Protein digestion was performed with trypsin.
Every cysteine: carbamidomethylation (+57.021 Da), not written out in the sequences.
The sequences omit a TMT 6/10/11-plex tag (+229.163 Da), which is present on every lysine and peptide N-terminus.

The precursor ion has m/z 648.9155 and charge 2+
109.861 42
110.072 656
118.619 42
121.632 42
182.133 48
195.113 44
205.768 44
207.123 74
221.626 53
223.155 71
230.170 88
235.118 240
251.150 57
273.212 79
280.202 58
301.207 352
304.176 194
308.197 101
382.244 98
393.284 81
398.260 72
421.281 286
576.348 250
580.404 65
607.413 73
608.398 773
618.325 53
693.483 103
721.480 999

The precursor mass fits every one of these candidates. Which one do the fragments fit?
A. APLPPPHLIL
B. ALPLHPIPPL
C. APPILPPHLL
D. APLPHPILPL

The answer is APPILPPHLL, option C.

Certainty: very strong, 98%
Interpreted peaks: immonium H = 110.072 | int PP = 195.113 | int PH-CO = 207.123 | int HL-CO = 223.155 | intact tag = 230.170 | int PH = 235.118 | int HL = 251.150 | a1+ = 273.212 | b1+ = 301.207 | int PPI = 308.197 | y3+ = 382.244 | b2+ = 398.260 | int PPIL = 421.281 | y5+ = 576.348 | a4+ = 580.404 | b4+ = 608.398 | a5+ = 693.483 | b5+ = 721.480